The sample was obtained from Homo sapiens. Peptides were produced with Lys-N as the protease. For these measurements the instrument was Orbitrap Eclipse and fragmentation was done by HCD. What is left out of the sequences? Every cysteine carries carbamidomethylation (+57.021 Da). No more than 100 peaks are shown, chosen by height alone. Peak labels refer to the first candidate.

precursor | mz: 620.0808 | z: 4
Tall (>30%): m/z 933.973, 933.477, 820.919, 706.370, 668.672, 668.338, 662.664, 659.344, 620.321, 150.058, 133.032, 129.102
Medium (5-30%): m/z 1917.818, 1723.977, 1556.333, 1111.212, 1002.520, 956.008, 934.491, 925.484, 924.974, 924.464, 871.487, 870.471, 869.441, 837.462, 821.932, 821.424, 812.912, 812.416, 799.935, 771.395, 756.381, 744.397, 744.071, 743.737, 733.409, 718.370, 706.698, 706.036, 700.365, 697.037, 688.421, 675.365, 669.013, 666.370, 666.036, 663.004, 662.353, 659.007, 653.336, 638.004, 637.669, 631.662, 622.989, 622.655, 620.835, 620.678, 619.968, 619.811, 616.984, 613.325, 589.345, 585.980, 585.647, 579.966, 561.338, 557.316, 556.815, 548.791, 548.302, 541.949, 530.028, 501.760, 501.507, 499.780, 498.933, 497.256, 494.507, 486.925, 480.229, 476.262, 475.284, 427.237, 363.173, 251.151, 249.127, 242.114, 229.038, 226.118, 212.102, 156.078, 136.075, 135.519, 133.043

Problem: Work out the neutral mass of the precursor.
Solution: A neutral mass of 2476.294 Da follows from (m/z − 1.00728) × 4.

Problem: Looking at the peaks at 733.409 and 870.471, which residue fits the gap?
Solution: gap=137.062; residue=histidine (H); residue mass=137.059

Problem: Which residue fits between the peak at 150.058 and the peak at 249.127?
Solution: Measured gap 99.069 versus residue mass 99.068: a match to valine (V).

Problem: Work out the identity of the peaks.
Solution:
  150.058 y1 +M
  249.127 y2 +V
  475.284 y4 +LL
  837.462 y7 +PQH
  733.409 b6
  870.471 b7 +H
  556.815 b9²⁺ +KN
  662.353 b11²⁺ +PN
  820.919 b14²⁺ +TSE
  869.441 b15²⁺ +P
  579.966 b15³⁺
  933.477 b16²⁺ +Q
  622.655 b16³⁺
  668.338 b17³⁺ +H
  706.036 b18³⁺ +L
  743.737 b19³⁺ +L
  427.237 b7-NH3²⁺
  548.302 b9-NH3²⁺
  812.416 b14-NH3²⁺
  924.464 b16-H2O²⁺
  924.974 b16-NH3²⁺
  476.262 int. PQHL
  589.345 int. PQHLL
  136.075 imm Y
  557.316 b9²⁺ isotope
  622.989 b16³⁺ isotope
  668.672 b17³⁺ isotope
  706.370 b18³⁺ isotope
  706.698 b18³⁺ 2nd isotope
  744.071 b19³⁺ isotope
  812.912 b14-NH3²⁺ isotope
  821.424 b14²⁺ isotope
  821.932 b14²⁺ 2nd isotope
  925.484 b16-NH3²⁺ isotope
  933.973 b16²⁺ isotope

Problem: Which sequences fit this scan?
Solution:
* KYQLSIHKNPNTSEPQHLLVM (prob. 0.99)

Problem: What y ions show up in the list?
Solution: y1, y2, y4 and y7.

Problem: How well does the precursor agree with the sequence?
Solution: The calculated value is m/z 620.0797, and the resulting error is +1.8 ppm.